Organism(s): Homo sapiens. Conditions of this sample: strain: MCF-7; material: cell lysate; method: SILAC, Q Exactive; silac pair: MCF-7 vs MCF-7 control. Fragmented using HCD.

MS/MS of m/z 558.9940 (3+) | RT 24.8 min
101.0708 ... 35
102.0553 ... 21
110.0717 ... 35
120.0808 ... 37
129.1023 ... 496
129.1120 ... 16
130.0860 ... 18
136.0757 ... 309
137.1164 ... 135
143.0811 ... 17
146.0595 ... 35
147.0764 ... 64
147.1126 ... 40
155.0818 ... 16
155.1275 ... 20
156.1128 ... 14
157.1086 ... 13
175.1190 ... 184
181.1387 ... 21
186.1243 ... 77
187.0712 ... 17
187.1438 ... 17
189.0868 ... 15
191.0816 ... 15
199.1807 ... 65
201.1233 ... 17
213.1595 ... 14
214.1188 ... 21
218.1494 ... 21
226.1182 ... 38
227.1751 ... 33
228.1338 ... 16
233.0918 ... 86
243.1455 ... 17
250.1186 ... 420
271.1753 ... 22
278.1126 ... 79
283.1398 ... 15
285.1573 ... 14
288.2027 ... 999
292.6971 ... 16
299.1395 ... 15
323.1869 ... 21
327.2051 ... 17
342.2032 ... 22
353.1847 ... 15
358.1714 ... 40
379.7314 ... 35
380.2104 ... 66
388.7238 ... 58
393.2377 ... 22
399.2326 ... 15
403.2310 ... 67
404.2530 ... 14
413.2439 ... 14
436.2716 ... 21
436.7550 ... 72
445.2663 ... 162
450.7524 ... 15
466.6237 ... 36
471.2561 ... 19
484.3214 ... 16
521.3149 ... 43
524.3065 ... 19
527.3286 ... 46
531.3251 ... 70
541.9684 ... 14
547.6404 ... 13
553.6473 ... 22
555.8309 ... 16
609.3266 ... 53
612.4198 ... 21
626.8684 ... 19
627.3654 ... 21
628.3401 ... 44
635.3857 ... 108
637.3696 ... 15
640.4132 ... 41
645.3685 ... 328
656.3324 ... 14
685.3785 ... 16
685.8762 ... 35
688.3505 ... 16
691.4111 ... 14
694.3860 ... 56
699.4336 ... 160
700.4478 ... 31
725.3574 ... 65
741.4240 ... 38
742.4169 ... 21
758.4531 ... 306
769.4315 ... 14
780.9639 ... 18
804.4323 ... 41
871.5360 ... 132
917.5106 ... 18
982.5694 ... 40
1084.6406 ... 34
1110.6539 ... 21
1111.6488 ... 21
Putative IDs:
- NYKGKNVLINKDIR, high
Molecular formula: C74H127N23O21 | Intensity explained: 64% | Taxon: Homo sapiens | Order not shown by the fragments: G4-K5
What each peak is:
- 288.2027: y2
- 250.1186: a2
- 645.3685: y5
- 136.0757: imm Y
- 758.4531: y6
- 175.1190: y1
- 699.4336: y12(2+)
- 871.5360: y7
- 635.3857: y11(2+)
- 278.1126: b2
- 186.1243: internal KG
- 531.3251: y4
- 403.2310: y3
- 199.1807: internal LI-28
- 694.3860: b12(2+)
- 628.3401: y5-17
- 804.4323: b7
- 358.1714: internal NKD
- 741.4240: y6-17
- 466.6237: y12(3+)
- 685.8762: b12-17(2+)
- 379.7314: y6(2+)
- 1084.6406: y9
- 227.1751: internal LI
- 271.1753: y2-17
- 436.2716: y7(2+)
- 627.3654: y11-17(2+) M+1
- 214.1188: internal NV
- 742.4169: b13-17(2+)
- 323.1869: y5(2+)
- 471.2561: internal INKD
- 626.8684: y11-17(2+)
- 780.9639: y13(2+)
- 917.5106: b8
- 327.2051: internal NVL
- 243.1455: internal KN
- 228.1338: internal IN
- 129.1120: imm R
- 685.3785: b12-18(2+)
- 450.7524: b8-17(2+)
- 353.1847: b6(2+)
- 399.2326: internal GKNV
- 213.1595: internal VL
- 157.1086: y1-18